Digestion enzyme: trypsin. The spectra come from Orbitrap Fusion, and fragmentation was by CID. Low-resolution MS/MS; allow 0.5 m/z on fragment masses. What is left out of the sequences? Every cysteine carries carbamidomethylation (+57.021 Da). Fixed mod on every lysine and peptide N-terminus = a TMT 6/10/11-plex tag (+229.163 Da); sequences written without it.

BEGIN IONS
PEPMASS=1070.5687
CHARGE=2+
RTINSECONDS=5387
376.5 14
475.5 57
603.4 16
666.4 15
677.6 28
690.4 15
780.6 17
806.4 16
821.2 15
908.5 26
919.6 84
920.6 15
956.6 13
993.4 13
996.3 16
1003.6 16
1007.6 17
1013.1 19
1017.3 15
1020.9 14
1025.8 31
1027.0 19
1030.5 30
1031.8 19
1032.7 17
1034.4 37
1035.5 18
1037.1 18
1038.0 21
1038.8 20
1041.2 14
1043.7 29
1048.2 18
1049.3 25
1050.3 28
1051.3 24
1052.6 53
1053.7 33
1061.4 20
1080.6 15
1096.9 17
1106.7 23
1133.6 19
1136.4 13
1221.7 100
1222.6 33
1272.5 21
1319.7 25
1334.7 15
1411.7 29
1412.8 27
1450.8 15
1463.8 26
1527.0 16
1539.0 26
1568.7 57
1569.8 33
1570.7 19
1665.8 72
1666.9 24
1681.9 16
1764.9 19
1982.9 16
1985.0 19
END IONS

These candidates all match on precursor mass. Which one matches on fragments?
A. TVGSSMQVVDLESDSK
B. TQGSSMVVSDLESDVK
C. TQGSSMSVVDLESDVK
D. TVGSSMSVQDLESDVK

Answer: C
For the b and y ions, the match counts are 3 for A, 19 for B, 21 for C and 12 for D.

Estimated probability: 99%
Peak assignments: y1 (376.5), y2 (475.5), b4 (603.4), y4 (677.6), b5 (690.4), y5 (806.4), b7 (908.5), y6 (919.6), y6 iso1 (920.6), b8 (1007.6), prec-H2O 2+ (1061.4), b9 (1106.7), y8 (1133.6), b10 (1221.7), b10 iso1 (1222.6), y10 (1319.7), b11 (1334.7), y11 (1450.8), b12 (1463.8), b14 (1665.8), b14 iso1 (1666.9), y14 (1681.9), b15 (1764.9)